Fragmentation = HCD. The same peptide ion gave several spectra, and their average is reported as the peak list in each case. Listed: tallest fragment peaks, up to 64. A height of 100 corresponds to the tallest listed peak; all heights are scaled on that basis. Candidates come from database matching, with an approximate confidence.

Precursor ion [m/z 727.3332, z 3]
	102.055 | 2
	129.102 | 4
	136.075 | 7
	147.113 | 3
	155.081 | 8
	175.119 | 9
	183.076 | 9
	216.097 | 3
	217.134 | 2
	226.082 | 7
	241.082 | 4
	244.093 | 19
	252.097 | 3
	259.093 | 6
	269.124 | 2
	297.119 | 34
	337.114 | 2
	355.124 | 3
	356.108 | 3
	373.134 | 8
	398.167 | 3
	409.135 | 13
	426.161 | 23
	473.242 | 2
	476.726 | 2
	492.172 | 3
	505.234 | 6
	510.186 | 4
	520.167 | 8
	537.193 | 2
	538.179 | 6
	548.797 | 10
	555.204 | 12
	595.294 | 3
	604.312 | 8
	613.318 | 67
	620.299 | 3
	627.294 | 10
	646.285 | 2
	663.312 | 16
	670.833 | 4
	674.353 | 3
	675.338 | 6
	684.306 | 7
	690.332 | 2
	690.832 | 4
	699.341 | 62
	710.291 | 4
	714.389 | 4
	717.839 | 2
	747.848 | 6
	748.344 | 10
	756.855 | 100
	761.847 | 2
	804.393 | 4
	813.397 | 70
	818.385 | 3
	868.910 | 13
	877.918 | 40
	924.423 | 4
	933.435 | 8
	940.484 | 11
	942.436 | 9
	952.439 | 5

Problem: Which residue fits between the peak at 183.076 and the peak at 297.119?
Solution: The two peaks differ by 114.043; this matches asparagine (N), residue mass 114.043.

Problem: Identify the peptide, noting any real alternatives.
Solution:
1. E[Glu->pyro-Glu]ANEEIDGDERPETSHLTR	98%

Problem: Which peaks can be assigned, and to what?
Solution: imm(E) 102.055, a2 155.081, y1 175.119, b2 183.076, internal-NE-CO 216.097, internal-NE-H2O 226.082, internal-EE-H2O 241.082, internal-NE 244.093, internal-EE 259.093, a3 269.124, b3 297.119, internal-NEE-H2O 355.124, internal-NEE 373.134, a4 398.167, b4-NH3 409.135, b4 426.161, b5-H2O 537.193, b5-NH3 538.179, y9++ 548.797, b5 555.204, y10-H2O++ 604.312, y11++ 670.833, y12-H2O++ 690.332, y12-NH3++ 690.832, y12++ 699.341, y6 714.389, y13-H2O++ 747.848, y13-NH3++ 748.344, y13++ 756.855, y14-H2O++ 804.393, y14++ 813.397, y15-H2O++ 868.910, y15++ 877.918, y16-H2O++ 933.435, y8 940.484, y16++ 942.436

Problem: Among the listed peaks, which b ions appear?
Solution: b2, b3, b4 and b5.